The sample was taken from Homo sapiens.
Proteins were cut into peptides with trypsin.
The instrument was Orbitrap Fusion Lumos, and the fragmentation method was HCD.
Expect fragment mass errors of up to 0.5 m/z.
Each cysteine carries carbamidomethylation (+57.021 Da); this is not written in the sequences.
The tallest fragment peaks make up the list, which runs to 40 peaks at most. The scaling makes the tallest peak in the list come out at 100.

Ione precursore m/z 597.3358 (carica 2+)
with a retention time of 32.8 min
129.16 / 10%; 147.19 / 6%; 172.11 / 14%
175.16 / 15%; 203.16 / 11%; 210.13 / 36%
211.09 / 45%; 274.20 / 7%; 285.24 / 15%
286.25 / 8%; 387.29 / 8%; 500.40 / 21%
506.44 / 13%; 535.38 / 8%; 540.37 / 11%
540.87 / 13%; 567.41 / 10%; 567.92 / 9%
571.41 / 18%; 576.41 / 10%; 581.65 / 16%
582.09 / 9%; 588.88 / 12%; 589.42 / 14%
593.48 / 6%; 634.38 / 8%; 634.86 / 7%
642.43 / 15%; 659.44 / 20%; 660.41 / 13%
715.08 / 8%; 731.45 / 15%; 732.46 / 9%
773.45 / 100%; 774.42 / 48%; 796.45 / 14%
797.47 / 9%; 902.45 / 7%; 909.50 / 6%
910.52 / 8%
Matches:
- (carb)-QILHPEASKK (prob. 0.40)
Neutral mass: 1192.657 Da
Marked peaks:
| m/z | ion |
|---|---|
| 147.19 | y1 |
| 659.44 | y6 |
| 796.45 | y7 |
| 909.50 | y8 |
| 172.11 | b1 |
| 285.24 | b2 |
| 535.38 | b4 |
| 129.16 | y1-H2O |
| 642.43 | y6-NH3 |
| 902.45 | b8-NH3 |
| 797.47 | y7 iso1 |